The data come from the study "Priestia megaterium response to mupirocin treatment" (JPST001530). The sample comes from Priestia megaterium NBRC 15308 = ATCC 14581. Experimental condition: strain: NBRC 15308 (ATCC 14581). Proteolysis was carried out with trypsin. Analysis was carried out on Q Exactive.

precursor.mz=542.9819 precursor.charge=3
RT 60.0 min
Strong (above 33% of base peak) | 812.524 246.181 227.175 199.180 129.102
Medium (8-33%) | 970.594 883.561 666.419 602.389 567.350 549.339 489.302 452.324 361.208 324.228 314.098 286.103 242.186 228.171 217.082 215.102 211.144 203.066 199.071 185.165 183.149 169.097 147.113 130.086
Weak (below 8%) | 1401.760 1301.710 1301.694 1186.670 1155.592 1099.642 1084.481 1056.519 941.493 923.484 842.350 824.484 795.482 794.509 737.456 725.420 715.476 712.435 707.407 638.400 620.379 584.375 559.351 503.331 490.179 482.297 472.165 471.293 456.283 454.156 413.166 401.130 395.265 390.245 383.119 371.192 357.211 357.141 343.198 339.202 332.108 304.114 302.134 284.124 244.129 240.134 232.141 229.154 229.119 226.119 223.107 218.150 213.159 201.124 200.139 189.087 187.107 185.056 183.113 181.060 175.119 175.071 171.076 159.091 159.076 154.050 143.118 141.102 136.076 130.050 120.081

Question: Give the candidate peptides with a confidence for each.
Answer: {"ILVDSESAPILKDVK": "99%"}

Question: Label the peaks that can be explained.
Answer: 129.10 (y1-H2O) | 130.09 (y1-NH3) | 141.10 (int AP-CO) | 147.11 (y1) | 159.08 (int SA) | 169.10 (int AP) | 175.07 (int DS-CO) | 183.15 (int PI-CO) | 185.06 (int DS-H2O) | 185.17 (int LV-CO) | 187.11 (int VD-CO) | 189.09 (int SE-CO) | 199.07 (int SE-H2O) | 199.18 (a2) | 203.07 (int DS) | 211.14 (int PI) | 213.16 (int LV) | 215.10 (int VD) | 217.08 (int SE) | 227.18 (b2) | 228.17 (y2-H2O) | 229.15 (y2-NH3) | 242.19 (int LK) | 244.13 (int KD) | 246.18 (y2) | 284.12 (int VDS-H2O) | 286.10 (int SES-H2O) | 302.13 (int VDS) | 304.11 (int SES) | 314.10 (int DSE-H2O) | 324.23 (int PIL) | 332.11 (int DSE) | 343.20 (y3-H2O) | 357.21 (int LKD) | 361.21 (y3) | 395.27 (int APIL) | 452.32 (int PILK) | 456.28 (int LKDV) | 471.29 (y4-H2O) | 489.30 (y4) | 567.35 (int PILKD) | 584.38 (y5-H2O) | 602.39 (y5) | 666.42 (int PILKDV) | 715.48 (y6) | 794.51 (y7-H2O) | 812.52 (y7) | 883.56 (y8) | 970.59 (y9) | 1099.64 (y10) | 1186.67 (y11) | 1301.69 (y12)

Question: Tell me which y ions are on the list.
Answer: y1, y2, y3, y4, y5, y6, y7, y8, y9, y10, y11 and y12.